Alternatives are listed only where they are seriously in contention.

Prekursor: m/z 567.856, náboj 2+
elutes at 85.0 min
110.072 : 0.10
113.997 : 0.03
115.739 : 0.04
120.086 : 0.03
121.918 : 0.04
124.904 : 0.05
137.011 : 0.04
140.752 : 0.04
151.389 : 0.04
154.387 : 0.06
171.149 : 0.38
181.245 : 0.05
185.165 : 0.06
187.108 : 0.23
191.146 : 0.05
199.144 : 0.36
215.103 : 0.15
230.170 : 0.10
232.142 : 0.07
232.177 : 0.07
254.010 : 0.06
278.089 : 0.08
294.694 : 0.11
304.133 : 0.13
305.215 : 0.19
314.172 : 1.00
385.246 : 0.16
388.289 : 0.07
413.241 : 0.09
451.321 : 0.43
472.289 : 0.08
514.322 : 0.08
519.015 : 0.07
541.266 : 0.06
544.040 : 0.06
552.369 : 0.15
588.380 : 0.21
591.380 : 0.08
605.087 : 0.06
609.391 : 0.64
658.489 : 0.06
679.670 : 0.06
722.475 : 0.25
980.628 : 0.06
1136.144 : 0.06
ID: VVDVIGTK(+304.21)
Certainty: confident, 99%
Runners-up: none
Modified residues: a TMTpro tag on K8; Calculated mass: 1133.6981 Da; Intensity explained: 65%; Backbone bonds with an ion: 6 of 7; Protein match: cAMP-dependent protein kinase type II-beta regulatory subunit (Prkar2b, P31324); Protein's organism: Mus musculus; Neutral mass: 1133.697 Da
Interpreted peaks: 451.321 y1, 552.369 y2, 609.391 y3, 722.475 y4, 199.144 b2, 314.172 b3, 413.241 b4, 591.380 y3-H2O, 171.149 a2, 385.246 a4, 187.108 VD-CO internal, 215.103 VD internal, 305.215 intact tag

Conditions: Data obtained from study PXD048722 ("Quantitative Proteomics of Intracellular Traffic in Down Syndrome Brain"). Material from Mus musculus was analysed. Experimental condition: strain: Ts65Dn x B6C3F1 offspring; material: cerebral cortex synaptic fraction; extract: Triton-insoluble synaptic fraction. Digestion: trypsin. The instrument was Orbitrap Fusion.